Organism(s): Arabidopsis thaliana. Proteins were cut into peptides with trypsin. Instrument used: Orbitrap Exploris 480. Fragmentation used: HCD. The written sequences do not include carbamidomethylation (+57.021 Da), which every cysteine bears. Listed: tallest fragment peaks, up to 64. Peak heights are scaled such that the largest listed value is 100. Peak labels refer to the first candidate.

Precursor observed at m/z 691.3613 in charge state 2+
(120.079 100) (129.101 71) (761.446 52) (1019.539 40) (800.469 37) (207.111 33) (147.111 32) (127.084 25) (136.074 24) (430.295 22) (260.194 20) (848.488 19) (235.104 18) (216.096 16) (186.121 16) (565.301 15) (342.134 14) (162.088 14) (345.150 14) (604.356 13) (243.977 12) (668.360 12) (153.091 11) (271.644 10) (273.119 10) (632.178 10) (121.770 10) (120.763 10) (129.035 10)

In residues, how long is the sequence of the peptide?
Number of residues: 13.

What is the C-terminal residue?
Lysine, written K.

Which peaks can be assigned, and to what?
y1 +K: 147.111
y2 +L: 260.194
y4 +GI: 430.295
y7 +PSF: 761.446
y10 +GNS: 1019.539
b2 +FS: 235.104
y1-H2O: 129.101
y11-H2O++: 565.301
b3-H2O: 345.150
a2: 207.111
int. SQ: 216.096
Imm-F: 120.079

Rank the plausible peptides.
FSQGNSPSFGILK
Certainty: 0.99

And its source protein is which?
(thale cress) hypothetical protein (AT9943_LOCUS19050, A0A7G2F7D7), residues 386 to 398 (not unique: other genes encoding it, 4).